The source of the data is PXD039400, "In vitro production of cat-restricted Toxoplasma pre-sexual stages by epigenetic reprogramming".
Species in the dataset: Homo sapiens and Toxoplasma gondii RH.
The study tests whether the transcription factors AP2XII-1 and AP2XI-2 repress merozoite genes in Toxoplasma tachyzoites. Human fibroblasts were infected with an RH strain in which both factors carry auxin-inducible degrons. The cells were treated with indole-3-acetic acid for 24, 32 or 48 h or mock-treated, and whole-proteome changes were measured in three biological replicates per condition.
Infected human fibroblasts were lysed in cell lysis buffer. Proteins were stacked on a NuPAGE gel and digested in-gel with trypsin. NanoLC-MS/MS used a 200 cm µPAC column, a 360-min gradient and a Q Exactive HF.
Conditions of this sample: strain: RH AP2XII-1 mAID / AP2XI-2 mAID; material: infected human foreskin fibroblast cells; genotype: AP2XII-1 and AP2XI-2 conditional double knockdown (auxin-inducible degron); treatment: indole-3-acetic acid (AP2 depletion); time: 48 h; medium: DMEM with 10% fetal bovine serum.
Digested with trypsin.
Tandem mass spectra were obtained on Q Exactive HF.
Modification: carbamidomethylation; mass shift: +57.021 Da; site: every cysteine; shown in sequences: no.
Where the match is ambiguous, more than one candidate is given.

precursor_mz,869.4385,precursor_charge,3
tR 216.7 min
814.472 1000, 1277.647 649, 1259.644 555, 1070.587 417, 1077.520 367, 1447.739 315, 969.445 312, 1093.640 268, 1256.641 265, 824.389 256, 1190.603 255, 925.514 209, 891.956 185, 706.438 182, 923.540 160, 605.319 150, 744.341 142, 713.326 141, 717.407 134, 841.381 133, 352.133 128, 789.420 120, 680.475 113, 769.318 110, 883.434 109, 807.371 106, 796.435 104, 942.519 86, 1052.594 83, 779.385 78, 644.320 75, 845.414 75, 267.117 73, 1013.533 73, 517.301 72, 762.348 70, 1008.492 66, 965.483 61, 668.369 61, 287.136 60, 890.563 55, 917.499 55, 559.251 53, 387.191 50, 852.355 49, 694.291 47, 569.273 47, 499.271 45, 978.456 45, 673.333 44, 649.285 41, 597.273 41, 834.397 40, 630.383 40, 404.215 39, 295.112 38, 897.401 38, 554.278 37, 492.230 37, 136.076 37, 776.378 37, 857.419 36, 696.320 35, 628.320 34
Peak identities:
814.472,y(7)
1070.587,y(10)
1256.641,y(12)
824.389,b(7)
925.514,y(8)-17
891.956,y(18)^2
717.407,y(6)
883.434,y(18)-17^2
807.371,b(7)-17
942.519,y(8)
1052.594,y(10)-18
779.385,y(15)^2
517.301,y(4)
287.136,b(3)
559.251,int. PFGEGA
387.191,y(3)-17
694.291,b(6)-17
569.273,a(5)
978.456,b(9)
597.273,b(5)
630.383,y(5)
404.215,y(3)
136.076,Y immonium
Match: TNAFYNLPGAGPFGEGAQPSLLQEK (very strong, 99%)
Modified residues: none
Molecular formula: C118H176N30O37
Error: +4.8 ppm
Intensity explained: 39%
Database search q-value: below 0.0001
Source protein: Putative collagen alpha-1(III) chain, related protein (BN1205_097300, A0A125YIJ7)
Order not shown by the fragments: T1-A3, F4-Y5, N6-L7, P8-G9, G11-F13, G14-E15, G16-A17, Q23-K25